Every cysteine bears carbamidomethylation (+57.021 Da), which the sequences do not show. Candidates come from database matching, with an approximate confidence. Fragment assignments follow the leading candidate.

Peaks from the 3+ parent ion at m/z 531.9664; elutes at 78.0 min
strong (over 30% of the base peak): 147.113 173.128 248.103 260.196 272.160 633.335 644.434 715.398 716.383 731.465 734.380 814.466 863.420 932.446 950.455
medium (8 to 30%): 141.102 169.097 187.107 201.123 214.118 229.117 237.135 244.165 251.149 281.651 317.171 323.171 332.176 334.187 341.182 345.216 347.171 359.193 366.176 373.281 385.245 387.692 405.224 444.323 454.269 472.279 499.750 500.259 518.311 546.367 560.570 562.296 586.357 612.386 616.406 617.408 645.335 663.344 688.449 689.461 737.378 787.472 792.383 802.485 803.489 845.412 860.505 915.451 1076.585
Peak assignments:
147.113: y1 +K
260.196: y2 +I
373.281: y3 +L
644.434: y6 +ISA
731.465: y7 +S
860.505: y8 +E
1076.585: y10 +DT
169.097: b2 +AP
405.224: b4 +VH
518.311: b5 +I
633.335: b6 +D
317.171: b6^2
734.380: b7 +T
863.420: b8 +E
950.455: b9 +S
472.279: y9-18^2
845.412: b8-18
932.446: b9-18
141.102: a2
173.128: int(SI-28)
201.123: int(SI)
229.117: int(ID)
237.135: int(VH)
251.149: int(HI)
272.160: int(ISA)
334.187: int(PVH)
359.193: int(SISA)
366.176: int(HID)
385.245: int(ISAL)
562.296: int(PVHID)
663.344: int(PVHIDT)
Best hit: APVHIDTESISALIK (99%)
Chemical formula: C71H120N18O23 | Protein: Sister chromatid cohesion protein PDS5 homolog B (PDS5B, Q9NTI5) | Taxon: Homo sapiens | Neutral mass: 1592.877 Da

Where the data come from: Species: Homo sapiens. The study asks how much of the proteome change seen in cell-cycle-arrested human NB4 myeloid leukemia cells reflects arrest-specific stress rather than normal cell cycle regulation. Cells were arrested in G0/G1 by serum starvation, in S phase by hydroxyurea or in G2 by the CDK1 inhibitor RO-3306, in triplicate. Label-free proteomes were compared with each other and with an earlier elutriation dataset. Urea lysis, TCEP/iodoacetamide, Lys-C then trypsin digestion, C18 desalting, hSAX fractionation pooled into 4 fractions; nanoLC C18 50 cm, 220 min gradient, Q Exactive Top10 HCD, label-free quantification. Sample details: strain: NB4; material: cells; medium: RPMI-1640; method: label-free nanoLC-MS/MS, Q Exactive, Top10 HCD. How were the ions fragmented? By HCD.